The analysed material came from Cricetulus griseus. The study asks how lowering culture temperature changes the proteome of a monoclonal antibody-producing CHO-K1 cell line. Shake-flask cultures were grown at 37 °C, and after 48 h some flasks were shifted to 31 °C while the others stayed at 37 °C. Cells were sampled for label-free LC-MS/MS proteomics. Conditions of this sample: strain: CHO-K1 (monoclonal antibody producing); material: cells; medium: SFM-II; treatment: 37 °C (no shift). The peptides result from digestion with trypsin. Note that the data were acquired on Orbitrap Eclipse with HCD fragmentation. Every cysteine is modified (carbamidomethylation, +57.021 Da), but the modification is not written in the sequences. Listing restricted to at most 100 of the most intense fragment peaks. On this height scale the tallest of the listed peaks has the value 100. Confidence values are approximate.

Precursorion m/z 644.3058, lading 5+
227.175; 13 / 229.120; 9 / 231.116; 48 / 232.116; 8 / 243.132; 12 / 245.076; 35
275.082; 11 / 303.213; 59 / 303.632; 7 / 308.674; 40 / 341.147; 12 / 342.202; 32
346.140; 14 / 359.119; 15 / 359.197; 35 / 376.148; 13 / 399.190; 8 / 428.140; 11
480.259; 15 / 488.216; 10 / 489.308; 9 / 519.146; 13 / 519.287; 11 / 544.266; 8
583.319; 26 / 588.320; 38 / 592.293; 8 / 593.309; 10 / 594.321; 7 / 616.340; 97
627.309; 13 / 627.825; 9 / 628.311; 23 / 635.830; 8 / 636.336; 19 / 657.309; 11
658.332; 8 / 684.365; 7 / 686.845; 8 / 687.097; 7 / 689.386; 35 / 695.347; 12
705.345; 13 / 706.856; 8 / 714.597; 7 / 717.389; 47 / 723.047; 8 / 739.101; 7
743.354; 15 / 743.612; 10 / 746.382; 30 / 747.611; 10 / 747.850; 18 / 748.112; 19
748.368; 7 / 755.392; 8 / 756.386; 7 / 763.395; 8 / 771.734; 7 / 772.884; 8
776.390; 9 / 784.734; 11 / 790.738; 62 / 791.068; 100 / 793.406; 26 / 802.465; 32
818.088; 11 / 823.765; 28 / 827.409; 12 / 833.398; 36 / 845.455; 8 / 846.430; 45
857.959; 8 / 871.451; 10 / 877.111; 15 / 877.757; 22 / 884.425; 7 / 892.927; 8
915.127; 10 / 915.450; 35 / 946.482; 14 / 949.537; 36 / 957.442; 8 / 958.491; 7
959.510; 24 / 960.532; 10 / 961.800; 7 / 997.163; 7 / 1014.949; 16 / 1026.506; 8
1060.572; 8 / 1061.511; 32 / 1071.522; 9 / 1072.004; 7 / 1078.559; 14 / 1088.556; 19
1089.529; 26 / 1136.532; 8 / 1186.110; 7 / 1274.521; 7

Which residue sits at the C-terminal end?
Arginine [R].

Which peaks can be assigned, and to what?
303.21 is y2 +KR; 519.29 is y4 +TD; 616.34 is y5 +P; 308.67 is y5++; 717.39 is y6 +T; 359.20 is y6++; 846.43 is y7 +E; 959.51 is y8 +L; 480.26 is y8++; 1088.56 is y9 +E; 594.32 is y10++ +V; 695.35 is y12++ +SD; 793.41 is y14++ +PV; 684.37 is y18+++; 771.73 is y20+++ +FD; 790.74 is y21+++ +G; 823.77 is y22+++ +V; 877.11 is y23+++ +C; 915.13 is y24+++ +N; 231.12 is b2 +MV; 346.14 is b3 +D; 1071.52 is y9-NH3; 342.20 is internal VEL; 359.12 is internal DEN; 399.19 is internal PVSD; 519.15 is internal DENC; 791.07 is y21+++ M+1

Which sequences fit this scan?
MVDENCVGFDHTVKPVSDVELETPTDKR
Match probability: 99%

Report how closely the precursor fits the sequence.
That is an error of -4.4 ppm, since the calculated m/z is 644.3086.

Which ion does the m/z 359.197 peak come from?
The ion y6++ gives the peak at m/z 359.197; it corresponds to the last 6 residues (TPTDKR), charge 2+.

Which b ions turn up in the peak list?
b2 and b3.